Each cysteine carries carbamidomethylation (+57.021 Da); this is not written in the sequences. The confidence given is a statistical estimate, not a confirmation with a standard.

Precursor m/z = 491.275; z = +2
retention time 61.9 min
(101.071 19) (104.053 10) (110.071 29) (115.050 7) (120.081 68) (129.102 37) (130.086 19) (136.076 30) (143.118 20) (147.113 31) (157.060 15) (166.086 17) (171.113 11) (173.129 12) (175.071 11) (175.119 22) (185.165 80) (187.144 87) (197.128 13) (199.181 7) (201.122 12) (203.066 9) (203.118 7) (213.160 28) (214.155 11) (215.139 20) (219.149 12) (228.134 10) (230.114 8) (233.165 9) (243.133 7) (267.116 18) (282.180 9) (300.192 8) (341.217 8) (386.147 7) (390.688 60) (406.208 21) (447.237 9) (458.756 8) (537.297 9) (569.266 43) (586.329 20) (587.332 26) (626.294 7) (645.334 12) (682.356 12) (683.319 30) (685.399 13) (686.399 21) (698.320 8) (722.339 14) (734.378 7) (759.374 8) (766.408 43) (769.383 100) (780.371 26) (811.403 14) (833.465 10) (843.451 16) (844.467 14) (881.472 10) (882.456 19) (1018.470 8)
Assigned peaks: 136.076 [immonium Y]; 175.119 [y1]; 185.165 [a2]; 213.160 [b2]; 282.180 [b3-H2O]; 300.192 [b3]; 406.208 [y4]; 569.266 [y5]; 682.356 [y6]; 769.383 [y7]; 882.456 [y8]
Peptide: VLSLYSSGR
Reliability: 99%
PTMs: none
Elemental formula: C43H72N12O14
Calculated monoisotopic mass: 980.5291 Da
Matched intensity: 28%
Cleavages seen: 6 of 8
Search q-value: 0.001

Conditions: The digestion used trypsin. The spectra were recorded with HCD fragmentation.